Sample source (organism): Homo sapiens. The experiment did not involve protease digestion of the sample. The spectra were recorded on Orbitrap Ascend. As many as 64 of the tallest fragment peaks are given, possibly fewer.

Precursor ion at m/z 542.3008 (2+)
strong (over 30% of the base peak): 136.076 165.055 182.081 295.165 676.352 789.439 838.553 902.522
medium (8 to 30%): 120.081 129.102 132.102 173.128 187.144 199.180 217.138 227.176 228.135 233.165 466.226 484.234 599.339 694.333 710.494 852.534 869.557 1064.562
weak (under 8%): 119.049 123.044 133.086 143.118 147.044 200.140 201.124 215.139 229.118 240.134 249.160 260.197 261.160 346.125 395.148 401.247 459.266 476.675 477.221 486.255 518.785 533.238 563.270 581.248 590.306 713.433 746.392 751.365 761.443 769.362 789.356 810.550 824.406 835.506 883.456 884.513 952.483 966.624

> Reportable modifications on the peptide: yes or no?
The answer is no.

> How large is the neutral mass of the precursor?
Taking the proton mass 1.00728 off the m/z and then multiplying by 2 gives 1082.587 Da.

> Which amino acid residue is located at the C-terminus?
Tyrosine, Y.

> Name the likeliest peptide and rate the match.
{"AKMTMLLLY": 0.99}

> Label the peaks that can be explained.
136.076	imm Y
182.081	y1
200.140	b2
295.165	y2
459.266	internal TMLL
477.221	internal MTML
563.270	b5
676.352	b6
761.443	a7
789.439	b7
884.513	b8-18
902.522	b8

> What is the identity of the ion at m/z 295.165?
m/z 295.165 is identified as y2, representing the last 2 residues (LY), charge 1+.